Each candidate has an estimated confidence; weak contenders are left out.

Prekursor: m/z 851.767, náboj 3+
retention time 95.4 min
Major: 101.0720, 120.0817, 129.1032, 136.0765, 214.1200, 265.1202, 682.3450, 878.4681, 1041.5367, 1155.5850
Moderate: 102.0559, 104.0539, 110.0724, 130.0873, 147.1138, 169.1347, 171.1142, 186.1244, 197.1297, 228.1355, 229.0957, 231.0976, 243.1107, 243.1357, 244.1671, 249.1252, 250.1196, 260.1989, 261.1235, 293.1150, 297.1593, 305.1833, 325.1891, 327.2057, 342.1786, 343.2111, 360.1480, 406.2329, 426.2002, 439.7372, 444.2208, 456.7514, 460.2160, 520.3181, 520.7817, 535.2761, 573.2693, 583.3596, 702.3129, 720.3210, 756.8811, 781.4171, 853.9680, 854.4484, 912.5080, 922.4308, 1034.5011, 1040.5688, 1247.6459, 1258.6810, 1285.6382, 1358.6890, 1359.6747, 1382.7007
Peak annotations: y(1) = 147.1138, y(3) = 305.1833, y(4) = 406.2329, y(5) = 535.2761, y(6) = 682.3450, y(7) = 781.4171, y(8) = 878.4681, y(8)^2 = 439.7372, y(9) = 1041.5367, y(10) = 1155.5850, y(13) = 1382.7007, b(5) = 583.3596, b(8)^2 = 456.7514, b(9)^2 = 520.7817, b(12) = 1285.6382, b(14)^2 = 756.8811, y(1)-H2O = 129.1032, y(1)-NH3 = 130.0873, int(PV-CO) = 169.1347, int(GL) = 171.1142, int(PV) = 197.1297, int(LN) = 228.1355, int(NN) = 229.0957, int(ET) = 231.0976, int(NQ) = 243.1107, int(YP) = 261.1235, int(LNN) = 342.1786, Q immonium = 101.0720, E immonium = 102.0559, M immonium = 104.0539, F immonium = 120.0817, Y immonium = 136.0765
Peptide: KLNNITNNQMGGLNYPVFETSAK (secure, 99%)
PTMs: none
Intensity explained: 59%
From protein: Rab family GTPase (YPT72, A0A1D8PHR9)
Position in protein: 144-166
Observed mass: 2552.279 Da
Order not shown by the fragments: K1-I5, T6-N8, S21-A22

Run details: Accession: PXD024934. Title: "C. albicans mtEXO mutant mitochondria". The sample derives from Candida albicans. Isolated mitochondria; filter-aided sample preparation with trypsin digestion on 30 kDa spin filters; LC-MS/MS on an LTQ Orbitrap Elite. The protein sample was treated with trypsin for digestion. Instrument: LTQ Orbitrap Elite; fragmentation: HCD.